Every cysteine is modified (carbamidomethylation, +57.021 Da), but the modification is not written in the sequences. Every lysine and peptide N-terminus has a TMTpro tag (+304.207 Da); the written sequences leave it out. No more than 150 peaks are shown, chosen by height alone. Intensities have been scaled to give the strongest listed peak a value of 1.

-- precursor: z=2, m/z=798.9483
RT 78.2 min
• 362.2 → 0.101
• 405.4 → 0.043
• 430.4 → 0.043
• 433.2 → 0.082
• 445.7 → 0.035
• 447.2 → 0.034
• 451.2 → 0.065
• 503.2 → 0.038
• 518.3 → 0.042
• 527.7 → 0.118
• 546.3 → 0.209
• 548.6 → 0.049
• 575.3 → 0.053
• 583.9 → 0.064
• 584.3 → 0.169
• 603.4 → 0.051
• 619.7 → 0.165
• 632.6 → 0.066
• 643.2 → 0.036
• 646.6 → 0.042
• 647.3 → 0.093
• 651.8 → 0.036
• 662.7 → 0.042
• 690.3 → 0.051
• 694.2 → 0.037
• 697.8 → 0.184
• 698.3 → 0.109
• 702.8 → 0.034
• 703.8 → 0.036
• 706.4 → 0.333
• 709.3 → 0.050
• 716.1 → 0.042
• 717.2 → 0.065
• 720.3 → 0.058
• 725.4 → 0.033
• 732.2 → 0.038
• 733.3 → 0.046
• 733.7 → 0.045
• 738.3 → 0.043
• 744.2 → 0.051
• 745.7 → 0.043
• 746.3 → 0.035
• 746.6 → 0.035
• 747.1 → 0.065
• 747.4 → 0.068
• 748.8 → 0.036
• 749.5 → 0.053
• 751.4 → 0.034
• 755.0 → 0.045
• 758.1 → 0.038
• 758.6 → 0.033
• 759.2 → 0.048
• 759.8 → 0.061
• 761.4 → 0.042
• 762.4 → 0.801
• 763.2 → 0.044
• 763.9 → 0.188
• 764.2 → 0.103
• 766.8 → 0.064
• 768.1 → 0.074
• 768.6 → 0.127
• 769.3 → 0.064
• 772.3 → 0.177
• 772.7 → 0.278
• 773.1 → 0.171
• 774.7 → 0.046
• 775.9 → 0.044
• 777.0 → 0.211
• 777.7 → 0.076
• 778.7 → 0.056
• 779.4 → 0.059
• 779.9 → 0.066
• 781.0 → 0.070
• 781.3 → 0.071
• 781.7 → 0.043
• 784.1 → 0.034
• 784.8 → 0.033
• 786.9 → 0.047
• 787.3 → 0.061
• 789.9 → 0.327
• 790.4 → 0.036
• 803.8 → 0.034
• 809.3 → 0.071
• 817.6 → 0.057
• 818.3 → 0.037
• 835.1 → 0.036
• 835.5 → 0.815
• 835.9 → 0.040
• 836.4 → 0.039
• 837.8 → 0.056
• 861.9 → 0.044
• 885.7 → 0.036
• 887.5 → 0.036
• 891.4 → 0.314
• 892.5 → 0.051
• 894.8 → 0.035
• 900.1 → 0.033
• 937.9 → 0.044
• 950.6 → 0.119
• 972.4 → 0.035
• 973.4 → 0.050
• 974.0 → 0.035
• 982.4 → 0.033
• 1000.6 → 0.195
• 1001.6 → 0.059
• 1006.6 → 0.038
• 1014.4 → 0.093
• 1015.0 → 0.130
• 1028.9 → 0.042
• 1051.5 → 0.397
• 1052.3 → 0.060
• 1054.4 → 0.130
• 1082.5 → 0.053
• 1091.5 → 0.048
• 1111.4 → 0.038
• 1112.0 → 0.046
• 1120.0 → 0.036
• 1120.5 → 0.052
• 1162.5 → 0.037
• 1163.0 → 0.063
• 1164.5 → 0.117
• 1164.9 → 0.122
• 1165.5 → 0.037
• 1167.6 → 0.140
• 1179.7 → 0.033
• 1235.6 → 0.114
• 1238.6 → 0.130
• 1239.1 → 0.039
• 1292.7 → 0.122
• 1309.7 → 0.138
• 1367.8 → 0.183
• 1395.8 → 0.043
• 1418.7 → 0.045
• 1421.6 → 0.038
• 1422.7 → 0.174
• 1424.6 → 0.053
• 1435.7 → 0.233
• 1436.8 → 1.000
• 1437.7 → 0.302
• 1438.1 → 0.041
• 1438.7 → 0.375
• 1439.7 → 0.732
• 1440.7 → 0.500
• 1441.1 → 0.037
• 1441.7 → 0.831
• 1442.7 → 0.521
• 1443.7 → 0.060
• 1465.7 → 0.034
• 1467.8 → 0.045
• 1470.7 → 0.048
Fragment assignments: 362.2: b_1, 433.2: b_2, 546.3: b_3, 647.3: b_4, 706.4: y_6, 762.4: b_5, 763.2: b_5 13C, 789.9: prec-H2O++, 835.5: y_7, 891.4: b_6, 892.5: b_6 13C, 950.6: y_8, 1051.5: y_9, 1052.3: y_9 13C, 1054.4: b_7, 1164.5: y_10, 1167.6: b_8, 1235.6: y_11, 1238.6: b_9, 1309.7: b_10, 1422.7: b_11
Candidate sequences: {"GAITDEYLAAIR": "near certain, 99%"}
Theoretical neutral mass: 1595.8844 Da; Explained intensity: 28%; Bonds covered: 11 of 11; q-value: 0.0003; From protein: Luciferase-like protein (KY5_6589c, A0A291QJA2); Residues: 145-156

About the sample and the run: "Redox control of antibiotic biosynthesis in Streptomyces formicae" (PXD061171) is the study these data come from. The sample material stems from Streptomyces formicae. Recorded for this sample: material: whole-cell biomass; medium: SFM agar; time: 5 days growth. Digestion was done with trypsin. Spectra were recorded on Orbitrap Eclipse using CID fragmentation. The fragment scans are low resolution (about ±0.5 m/z).